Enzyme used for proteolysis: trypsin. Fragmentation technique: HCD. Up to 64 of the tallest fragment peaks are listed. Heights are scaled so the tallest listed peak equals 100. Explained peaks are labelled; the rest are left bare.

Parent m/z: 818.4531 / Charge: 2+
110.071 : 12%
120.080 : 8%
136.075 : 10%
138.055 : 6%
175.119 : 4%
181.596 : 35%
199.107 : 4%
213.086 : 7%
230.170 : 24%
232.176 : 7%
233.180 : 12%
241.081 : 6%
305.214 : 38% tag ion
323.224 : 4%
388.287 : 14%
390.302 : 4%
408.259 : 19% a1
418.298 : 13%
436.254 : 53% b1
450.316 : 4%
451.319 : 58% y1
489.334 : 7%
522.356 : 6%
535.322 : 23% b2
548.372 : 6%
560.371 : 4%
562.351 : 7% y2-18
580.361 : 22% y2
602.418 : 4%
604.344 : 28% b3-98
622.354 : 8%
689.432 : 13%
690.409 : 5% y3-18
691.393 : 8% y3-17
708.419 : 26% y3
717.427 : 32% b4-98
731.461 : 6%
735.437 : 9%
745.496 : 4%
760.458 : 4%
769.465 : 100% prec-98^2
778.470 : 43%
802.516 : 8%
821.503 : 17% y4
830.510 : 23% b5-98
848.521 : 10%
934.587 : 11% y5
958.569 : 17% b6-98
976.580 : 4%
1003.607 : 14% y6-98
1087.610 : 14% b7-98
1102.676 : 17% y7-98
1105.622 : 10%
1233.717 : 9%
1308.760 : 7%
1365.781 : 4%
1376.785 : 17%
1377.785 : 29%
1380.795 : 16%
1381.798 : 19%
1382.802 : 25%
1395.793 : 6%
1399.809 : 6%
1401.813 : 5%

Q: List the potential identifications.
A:
  [+304.2071]-MVS[+79.9663]LLQEK[+304.2071]	0.99